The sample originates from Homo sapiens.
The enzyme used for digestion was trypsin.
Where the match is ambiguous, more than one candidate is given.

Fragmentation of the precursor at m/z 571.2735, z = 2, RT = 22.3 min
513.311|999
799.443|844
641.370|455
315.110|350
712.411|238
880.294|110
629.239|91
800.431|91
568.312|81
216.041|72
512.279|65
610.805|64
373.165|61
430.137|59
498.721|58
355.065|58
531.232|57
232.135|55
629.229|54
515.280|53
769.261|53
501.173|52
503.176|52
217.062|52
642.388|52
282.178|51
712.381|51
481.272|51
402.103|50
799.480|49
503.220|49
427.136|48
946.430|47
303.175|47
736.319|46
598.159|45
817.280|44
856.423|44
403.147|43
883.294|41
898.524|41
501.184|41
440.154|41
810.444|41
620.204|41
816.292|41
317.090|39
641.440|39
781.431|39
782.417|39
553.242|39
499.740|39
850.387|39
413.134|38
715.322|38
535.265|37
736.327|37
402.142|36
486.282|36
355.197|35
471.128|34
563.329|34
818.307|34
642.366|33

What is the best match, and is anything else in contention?
Y[Phospho]VSAQPLAGR
Probability correct: 99%

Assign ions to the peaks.
a1+ 216.041
internal PLA 282.178
y3+ 303.175
a2+ 315.110
a3+ 402.142
b3+ 430.137
b4+ 501.173
y5+ 513.311
b5+ 629.229
y6+ 641.370
y7+ 712.411
y8-H2O+ 781.431
y8-NH3+ 782.417
y8+ 799.443
y9+ 898.524